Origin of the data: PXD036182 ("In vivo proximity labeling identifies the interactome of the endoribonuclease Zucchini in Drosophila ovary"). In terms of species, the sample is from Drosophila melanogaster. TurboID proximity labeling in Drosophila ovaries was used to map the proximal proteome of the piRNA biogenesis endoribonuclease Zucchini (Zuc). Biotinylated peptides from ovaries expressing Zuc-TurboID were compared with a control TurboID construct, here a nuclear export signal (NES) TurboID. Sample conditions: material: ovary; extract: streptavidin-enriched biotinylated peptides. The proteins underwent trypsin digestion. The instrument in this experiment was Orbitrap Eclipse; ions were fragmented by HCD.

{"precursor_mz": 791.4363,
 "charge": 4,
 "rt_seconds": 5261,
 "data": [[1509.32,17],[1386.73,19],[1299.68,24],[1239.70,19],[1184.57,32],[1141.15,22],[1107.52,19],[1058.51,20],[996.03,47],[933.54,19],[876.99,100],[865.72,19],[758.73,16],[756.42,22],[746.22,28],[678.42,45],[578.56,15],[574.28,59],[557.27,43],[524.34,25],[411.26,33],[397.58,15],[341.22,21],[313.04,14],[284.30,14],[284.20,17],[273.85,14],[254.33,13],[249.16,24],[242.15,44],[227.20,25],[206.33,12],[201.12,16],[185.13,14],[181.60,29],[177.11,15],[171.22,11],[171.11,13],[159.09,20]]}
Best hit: ALQLDQQC[Carbamidomethyl]VGALIGLAVLKLNQLEPESNK (strong)
Modified residues: carbamidomethylation on C8 | Bond coverage: 8 of 28 | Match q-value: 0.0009 | Protein match: Ctr9, isoform A (Ctr9, Q7K0X3) | Location: 224-252 | Observed mass: 3161.716 Da
Fragment annotation:
  574.28 y5
  1058.51 y9
  1299.68 y11
  756.42 y13^2
  876.99 y16^2
  933.54 y17^2
  185.13 b2
  1184.57 b11
  242.15 int(GAL)
  284.20 int(LIG)
  341.22 int(VGAL)